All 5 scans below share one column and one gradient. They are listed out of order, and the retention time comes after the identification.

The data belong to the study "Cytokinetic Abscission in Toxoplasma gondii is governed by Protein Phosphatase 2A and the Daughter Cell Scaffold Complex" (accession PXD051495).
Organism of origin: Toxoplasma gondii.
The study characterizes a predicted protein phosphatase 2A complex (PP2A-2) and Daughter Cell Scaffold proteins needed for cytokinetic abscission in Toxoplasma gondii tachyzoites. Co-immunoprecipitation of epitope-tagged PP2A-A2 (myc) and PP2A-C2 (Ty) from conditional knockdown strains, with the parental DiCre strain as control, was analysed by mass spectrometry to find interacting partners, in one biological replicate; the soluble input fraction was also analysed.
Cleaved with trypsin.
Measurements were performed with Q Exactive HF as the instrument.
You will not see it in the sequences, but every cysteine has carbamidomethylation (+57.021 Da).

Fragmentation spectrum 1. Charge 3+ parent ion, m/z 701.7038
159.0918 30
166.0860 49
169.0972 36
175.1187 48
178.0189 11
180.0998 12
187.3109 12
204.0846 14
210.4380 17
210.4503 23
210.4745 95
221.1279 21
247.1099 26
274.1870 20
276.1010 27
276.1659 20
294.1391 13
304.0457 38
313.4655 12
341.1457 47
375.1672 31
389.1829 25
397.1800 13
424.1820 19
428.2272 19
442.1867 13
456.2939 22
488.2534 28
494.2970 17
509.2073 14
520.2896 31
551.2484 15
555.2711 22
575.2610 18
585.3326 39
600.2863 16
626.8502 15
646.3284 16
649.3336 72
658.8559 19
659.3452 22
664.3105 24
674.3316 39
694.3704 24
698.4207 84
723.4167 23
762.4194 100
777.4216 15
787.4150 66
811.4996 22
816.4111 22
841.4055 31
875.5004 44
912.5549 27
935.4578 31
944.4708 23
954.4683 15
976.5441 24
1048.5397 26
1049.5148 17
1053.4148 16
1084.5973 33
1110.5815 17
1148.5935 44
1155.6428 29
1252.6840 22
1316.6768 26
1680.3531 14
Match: VM[Oxidation]QLWLPAGDTLLEM[Oxidation]VVR
Probability correct: 99%
Peak assignments:
y6: 762.42
y6-CH4SO: 698.42
y5: 649.33
b6: 787.42
y1: 175.12
int(PAGD): 341.15
y7: 875.50
y10: 1148.59
b5: 674.33
y5-CH4SO: 585.33
y10-CH4SO: 1084.60
y4: 520.29
b3: 375.17
immonium W: 159.09
b4: 488.25
y8-CH4SO: 912.55
y12: 1316.68
b2: 247.11
int(M[Oxidation]QL): 389.18
y8: 976.54
b6-CH4SO: 723.42
y7-CH4SO: 811.50
y12-CH4SO: 1252.68
y4-CH4SO: 456.29
y2: 274.19
int(QLW): 428.23
int(M[Oxidation]QLW): 575.26
RT: 103.0 min

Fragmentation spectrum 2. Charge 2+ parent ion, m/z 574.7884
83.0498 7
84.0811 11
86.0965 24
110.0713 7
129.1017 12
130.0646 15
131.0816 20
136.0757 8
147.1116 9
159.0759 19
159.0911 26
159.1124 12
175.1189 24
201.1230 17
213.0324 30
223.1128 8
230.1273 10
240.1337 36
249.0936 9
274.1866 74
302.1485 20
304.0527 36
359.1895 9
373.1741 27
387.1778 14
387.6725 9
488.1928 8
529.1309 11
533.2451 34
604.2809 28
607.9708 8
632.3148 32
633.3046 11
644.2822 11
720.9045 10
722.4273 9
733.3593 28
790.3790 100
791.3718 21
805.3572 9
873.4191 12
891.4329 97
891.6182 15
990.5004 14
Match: ASVTGTGWDVR
Probability correct: 99%
Peak assignments:
y7: 790.38
y8: 891.43
y2: 274.19
b3-H2O: 240.13
y5: 632.31
y6: 733.36
immonium W: 159.09
y1: 175.12
a2: 131.08
b2: 159.08
int(VT): 201.12
y9: 990.50
y7-NH3(2+): 387.18
y8-H2O: 873.42
b4: 359.19
RT: 34.8 min

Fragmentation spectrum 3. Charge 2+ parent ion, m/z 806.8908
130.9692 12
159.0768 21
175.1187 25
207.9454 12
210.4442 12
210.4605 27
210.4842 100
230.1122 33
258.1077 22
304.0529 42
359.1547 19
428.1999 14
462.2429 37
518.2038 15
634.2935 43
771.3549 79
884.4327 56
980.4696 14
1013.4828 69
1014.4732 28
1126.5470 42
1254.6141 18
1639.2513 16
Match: TGAEQLELHGDTWR
Probability correct: 99%
Peak assignments:
y6: 771.35
y8: 1013.48
y7: 884.43
y5: 634.29
y9: 1126.55
y3: 462.24
b3: 230.11
y1: 175.12
int(EQ): 258.11
b2: 159.08
b4: 359.15
y10: 1254.61
RT: 38.5 min

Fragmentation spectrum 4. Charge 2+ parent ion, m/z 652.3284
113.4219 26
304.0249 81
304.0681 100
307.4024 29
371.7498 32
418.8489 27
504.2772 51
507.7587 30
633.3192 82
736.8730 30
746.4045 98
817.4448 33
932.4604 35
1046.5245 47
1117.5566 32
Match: VSANDALETVER
Probability correct: 99%
Peak assignments:
y6: 746.40
y5: 633.32
y4: 504.28
y9: 1046.52
y8: 932.46
y7: 817.44
y10: 1117.56
RT: 40.3 min

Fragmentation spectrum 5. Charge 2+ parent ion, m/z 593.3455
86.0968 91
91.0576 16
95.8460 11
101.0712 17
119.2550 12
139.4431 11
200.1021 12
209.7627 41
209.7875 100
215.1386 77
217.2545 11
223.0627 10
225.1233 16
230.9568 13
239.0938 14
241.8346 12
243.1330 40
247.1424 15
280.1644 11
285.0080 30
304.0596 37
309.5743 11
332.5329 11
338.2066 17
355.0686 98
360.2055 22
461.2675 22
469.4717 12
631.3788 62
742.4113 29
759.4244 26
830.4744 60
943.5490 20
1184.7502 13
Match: ELLAQGLSNLK
Probability correct: 99%
Peak assignments:
immonium L/I: 86.10
a2: 215.14
y6: 631.38
y8: 830.47
b2: 243.13
y7-NH3: 742.41
y7: 759.42
y4: 461.27
y9: 943.55
immonium Q: 101.07
b3-H2O: 338.21
b2-H2O: 225.12
int(AQ): 200.10
RT: 56.0 min